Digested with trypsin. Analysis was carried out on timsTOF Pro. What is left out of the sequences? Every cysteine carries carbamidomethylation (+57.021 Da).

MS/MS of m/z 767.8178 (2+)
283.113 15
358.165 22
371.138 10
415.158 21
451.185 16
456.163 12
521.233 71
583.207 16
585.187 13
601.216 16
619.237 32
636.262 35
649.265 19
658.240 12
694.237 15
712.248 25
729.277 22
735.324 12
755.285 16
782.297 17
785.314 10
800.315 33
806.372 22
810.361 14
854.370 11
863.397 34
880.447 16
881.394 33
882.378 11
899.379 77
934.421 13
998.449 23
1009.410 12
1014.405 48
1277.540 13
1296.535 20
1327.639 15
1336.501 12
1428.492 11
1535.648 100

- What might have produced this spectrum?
  GGDNAGEGAAVDPNAGY, probability 0.99

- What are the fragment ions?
  m/z 415.158: b5+
m/z 521.233: y5+
m/z 583.207: b7-H2O+
m/z 601.216: b7+
m/z 619.237: y6-NH3+
m/z 636.262: y6+
m/z 658.240: b8+
m/z 712.248: b9-NH3+
m/z 729.277: b9+
m/z 735.324: y7+
m/z 782.297: b10-H2O+
m/z 800.315: b10+
m/z 806.372: y8+
m/z 899.379: b11+
m/z 934.421: y10+
m/z 1014.405: b12+
m/z 1296.535: b15+

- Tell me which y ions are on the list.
  y5, y6, y7, y8 and y10.

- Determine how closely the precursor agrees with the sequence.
  Expected m/z 767.8239; deviation -7.9 ppm.

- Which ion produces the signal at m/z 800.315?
  m/z 800.315 is assigned as b10+, that is, the first 10 residues (GGDNAGEGAA), charge 1+.

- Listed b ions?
  b5, b7, b8, b9, b10, b11, b12 and b15.